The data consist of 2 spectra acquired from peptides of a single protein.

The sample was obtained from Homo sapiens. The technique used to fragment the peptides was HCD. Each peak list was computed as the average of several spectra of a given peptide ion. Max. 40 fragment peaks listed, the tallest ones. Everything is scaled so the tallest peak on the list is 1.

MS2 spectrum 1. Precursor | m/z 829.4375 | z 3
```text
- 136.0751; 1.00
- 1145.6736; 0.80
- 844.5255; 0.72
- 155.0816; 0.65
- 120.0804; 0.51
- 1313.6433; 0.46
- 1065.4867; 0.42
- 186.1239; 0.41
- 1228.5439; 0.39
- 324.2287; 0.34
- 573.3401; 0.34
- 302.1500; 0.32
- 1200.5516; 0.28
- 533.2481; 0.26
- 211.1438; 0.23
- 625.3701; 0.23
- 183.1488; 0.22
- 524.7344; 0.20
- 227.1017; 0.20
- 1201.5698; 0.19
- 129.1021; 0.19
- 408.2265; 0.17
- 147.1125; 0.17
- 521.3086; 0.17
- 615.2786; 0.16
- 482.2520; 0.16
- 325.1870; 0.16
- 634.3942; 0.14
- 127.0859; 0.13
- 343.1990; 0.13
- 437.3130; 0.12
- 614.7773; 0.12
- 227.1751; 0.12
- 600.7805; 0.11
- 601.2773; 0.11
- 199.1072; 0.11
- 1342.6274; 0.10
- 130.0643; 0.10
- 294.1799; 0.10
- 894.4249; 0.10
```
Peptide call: NPNRPEWNGYIPGFPILINFK 99%
Peaks accounted for: F immonium 120.0804, internal-PG-28 127.0859, y1-18 129.1021, Y immonium 136.0751, y1 147.1125, internal-PG 155.0816, internal-IP-28 183.1488, internal-PE-28 199.1072, internal-IP 211.1438, internal-PE 227.1017, internal-IL 227.1751, y2 294.1799, internal-PGF 302.1500, internal-PIL 324.2287, y3 408.2265, internal-PILI 437.3130, b4 482.2520, y4 521.3086, b9-17(2+) 524.7344, b9(2+) 533.2481, y10(2+) 573.3401, b10(2+) 614.7773, b10(2+) iso1 615.2786, internal-PGFPIL 625.3701, y5 634.3942, y7 844.5255, b7 894.4249, b9 1065.4867, y10 1145.6736, a10 1200.5516, a10 iso1 1201.5698, b10 1228.5439

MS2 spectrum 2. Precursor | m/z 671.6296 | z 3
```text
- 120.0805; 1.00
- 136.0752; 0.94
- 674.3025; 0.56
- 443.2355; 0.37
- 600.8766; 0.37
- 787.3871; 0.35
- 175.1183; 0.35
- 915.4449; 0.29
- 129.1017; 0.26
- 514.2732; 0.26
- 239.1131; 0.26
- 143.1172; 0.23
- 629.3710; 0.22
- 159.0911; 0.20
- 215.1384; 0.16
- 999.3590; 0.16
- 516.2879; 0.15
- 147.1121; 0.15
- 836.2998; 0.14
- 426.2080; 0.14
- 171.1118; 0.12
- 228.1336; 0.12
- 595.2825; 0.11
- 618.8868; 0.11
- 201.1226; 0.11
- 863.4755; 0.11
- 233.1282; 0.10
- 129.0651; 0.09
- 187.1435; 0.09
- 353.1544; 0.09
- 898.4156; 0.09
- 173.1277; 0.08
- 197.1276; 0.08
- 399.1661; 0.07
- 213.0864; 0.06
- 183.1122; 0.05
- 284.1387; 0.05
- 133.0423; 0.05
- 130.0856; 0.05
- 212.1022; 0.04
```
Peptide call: DPWYC(cam)NYVQIC(cam)APNGR 99%
Peaks accounted for: C(cam) immonium 133.0423, Y immonium 136.0752, W immonium 159.0911, y1 175.1183, internal-PN 212.1022, b2 213.0864, internal-VQ 228.1336, internal-PW 284.1387, b3 399.1661, y4-17 426.2080, y4 443.2355, y5 514.2732, y6 674.3025, y7 787.3871, b6 836.2998, y8-17 898.4156, y8 915.4449, b7 999.3590

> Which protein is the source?
Arachidonate 12-lipoxygenase, 12R-type (ALOX12B, O75342).

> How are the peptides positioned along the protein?
DPWYCNYVQICAPNGR (80-95), NPNRPEWNGYIPGFPILINFK (171-191).

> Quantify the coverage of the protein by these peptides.
They cover 37 of 701 residues (5%).